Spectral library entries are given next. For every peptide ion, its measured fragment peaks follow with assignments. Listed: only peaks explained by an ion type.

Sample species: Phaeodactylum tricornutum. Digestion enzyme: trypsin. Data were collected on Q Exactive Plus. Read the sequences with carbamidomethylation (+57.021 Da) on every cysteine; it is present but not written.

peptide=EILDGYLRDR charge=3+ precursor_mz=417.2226
88.040 2 imm(D)
102.055 6 a1
112.087 7 imm(R-NH3)
136.075 23 imm(Y)
158.093 2 y1-NH3
175.118 34 y1
193.097 10 GY-CO internal
201.123 6 LD-CO internal
215.138 33 a2
221.090 2 GY internal
225.123 4 b2-H2O
229.117 5 LD internal
243.134 3 b2
280.168 3 y4++
286.139 2 LDG internal
290.145 4 y2
336.118 3 DGY internal
353.187 2 y5-NH3++
361.699 2 y5++
381.698 3 y6-NH3++
390.210 100 y6++
429.220 7 y3-NH3
438.718 4 y7-H2O++
439.214 4 y7-NH3++
447.724 52 y7++
495.259 3 y8-H2O++
495.760 3 y8-H2O++ iso1
504.266 39 y8++
542.303 14 y4-NH3
705.367 2 y5-NH3
762.389 6 y6-NH3
877.411 5 y7-NH3
Match probability: 99%

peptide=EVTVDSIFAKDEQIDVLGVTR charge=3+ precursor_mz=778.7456
175.118 14 y1
200.138 9 AK internal
201.123 100 a2
203.065 5 DS internal
211.107 16 b2-H2O
215.101 4 VD internal
229.117 27 b2
259.138 7 y2-NH3
276.166 10 y2
284.123 4 VDS-H2O internal
298.138 16 TVD-H2O internal
302.133 5 VDS internal
312.154 43 b3-H2O
316.149 26 TVD internal
330.164 14 b3
347.206 5 FAK internal
348.189 5 SIF internal
375.233 5 y3
403.182 7 TVDS internal
411.222 15 b4-H2O
415.226 4 y4-NH3
432.255 46 y4
462.234 7 FAKD internal
463.219 7 DSIF internal
526.248 6 b5-H2O
545.339 34 y5
613.279 6 b6-H2O
644.407 43 y6
686.873 17 y12++
722.391 12 y13++
759.433 62 y7
795.924 18 y14++
852.467 5 y15++
872.517 28 y8
895.985 9 y16++
953.496 19 y17++
983.558 4 y9-NH3
1000.575 17 y9
1003.033 6 y18++
1053.556 12 y19++
1111.604 4 y10-H2O
1129.616 18 y10
1227.617 5 y11-NH3
1244.644 45 y11
1372.738 20 y12
1443.776 18 y13
1590.844 13 y14
Match probability: 99%

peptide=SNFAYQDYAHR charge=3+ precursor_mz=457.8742
101.071 19 imm(Q)
110.071 64 imm(H)
120.080 63 imm(F)
136.075 100 imm(Y)
158.091 8 y1-NH3
175.118 55 y1
185.054 11 b2-NH3
202.081 23 b2
312.175 8 y2
383.212 12 y3
386.672 8 y6-NH3++
546.274 20 y4
661.300 24 y5
789.353 13 y6
Match probability: 99%